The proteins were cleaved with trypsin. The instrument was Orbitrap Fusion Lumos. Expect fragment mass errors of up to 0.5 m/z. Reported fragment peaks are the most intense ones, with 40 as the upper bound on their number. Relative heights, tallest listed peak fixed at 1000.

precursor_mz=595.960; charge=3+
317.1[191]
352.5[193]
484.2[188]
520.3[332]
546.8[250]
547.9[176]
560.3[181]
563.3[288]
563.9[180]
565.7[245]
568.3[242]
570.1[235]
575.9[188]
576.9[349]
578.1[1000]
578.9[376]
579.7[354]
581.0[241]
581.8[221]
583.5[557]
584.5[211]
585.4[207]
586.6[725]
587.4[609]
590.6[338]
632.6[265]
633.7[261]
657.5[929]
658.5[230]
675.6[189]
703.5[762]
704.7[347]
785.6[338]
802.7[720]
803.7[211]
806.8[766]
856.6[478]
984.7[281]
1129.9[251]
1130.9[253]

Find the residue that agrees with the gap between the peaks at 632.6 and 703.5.
A difference of 70.9 is observed; it matches alanine (A), residue mass 71.0.

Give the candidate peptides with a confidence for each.
RAEFQAVQAQHETDR [0.99]

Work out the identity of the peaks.
317.1 is b5^2+, 352.5 is b6^2+, 520.3 is y4, 565.7 is b10^2+, 578.1 is y10^2+, 632.6 is b5, 657.5 is y5, 658.5 is y5 isotope, 703.5 is b6, 704.7 is b6 isotope, 785.6 is y6, 802.7 is b7, 803.7 is b7 isotope, 806.8 is b14^2+, 856.6 is y7, 984.7 is y8, 1129.9 is b10

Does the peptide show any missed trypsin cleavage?
1, located after R1.